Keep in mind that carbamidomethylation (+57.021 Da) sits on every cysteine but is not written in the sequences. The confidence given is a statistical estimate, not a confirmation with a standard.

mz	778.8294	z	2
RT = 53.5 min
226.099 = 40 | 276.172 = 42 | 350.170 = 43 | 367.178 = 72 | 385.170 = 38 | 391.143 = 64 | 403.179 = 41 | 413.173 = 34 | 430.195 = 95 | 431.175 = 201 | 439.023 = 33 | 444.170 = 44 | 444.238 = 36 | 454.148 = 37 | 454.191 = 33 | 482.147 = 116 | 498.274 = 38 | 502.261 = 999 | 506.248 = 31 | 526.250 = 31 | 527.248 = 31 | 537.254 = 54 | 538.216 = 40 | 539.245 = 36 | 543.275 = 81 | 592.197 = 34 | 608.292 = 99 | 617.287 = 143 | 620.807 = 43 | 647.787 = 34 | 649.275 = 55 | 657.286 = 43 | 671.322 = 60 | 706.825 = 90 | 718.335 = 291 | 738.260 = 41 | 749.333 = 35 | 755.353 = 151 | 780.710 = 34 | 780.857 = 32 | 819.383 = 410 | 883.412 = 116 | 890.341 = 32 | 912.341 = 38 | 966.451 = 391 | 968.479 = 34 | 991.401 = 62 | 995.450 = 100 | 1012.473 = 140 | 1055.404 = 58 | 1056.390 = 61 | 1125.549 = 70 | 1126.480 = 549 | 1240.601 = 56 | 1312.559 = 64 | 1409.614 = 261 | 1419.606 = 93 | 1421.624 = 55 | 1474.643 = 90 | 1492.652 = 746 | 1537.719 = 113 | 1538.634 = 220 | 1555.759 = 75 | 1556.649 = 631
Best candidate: M[Oxidation]PWCFTTDPETR (almost certain)
Elemental formula: C67H97N17O22S2; Monoisotopic mass: 1555.6436 Da; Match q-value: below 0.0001; Precursor neutral mass: 1555.644 Da; Stretches of unproven order: P9-R12
Explained peaks:
mz,ion
350.170,int(FTT)
367.178,b3-CH4SO+
403.179,a3+
431.175,b3+
444.170,int(PWC)
502.261,y4+
617.287,y5+
718.335,y6+
819.383,y7+
966.451,y8+
991.401,b8-CH4SO+
1055.404,b8+
1126.480,y9+
1312.559,y10+
1409.614,y11+
1556.649,prec+

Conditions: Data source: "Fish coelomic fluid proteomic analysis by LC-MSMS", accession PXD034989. Proteins were cut into peptides with trypsin. Data were collected on timsTOF Pro.